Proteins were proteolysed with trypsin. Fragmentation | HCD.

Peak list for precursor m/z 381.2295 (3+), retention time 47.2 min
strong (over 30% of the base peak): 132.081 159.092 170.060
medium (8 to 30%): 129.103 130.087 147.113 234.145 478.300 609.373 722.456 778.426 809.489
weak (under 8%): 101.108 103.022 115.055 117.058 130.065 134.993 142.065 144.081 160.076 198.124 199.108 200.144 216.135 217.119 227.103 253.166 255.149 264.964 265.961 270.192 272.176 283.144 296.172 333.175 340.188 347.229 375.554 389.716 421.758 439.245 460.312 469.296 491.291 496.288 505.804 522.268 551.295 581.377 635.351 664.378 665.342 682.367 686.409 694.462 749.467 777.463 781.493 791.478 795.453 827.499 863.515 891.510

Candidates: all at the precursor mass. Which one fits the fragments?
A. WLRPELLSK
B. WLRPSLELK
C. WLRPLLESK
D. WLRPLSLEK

A, which is WLRPELLSK.

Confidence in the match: 99%
Peak assignments:
101.108,Imm-K
129.103,y1-H2O
130.087,y1-NH3
147.113,y1
159.092,Imm-W
216.135,y2-H2O
217.119,y2-NH3
234.145,y2
272.176,a2
333.175,b5-NH3++
340.188,PEL internal
347.229,y3
375.554,precursor-NH3+++
389.716,b6-NH3++
421.758,y7++
439.245,b3-NH3
460.312,y4
469.296,y8-H2O++
478.300,y8++
496.288,LRPE internal
665.342,b5-NH3
682.367,b5
686.409,y6
778.426,b6-NH3
795.453,b6
891.510,b7-NH3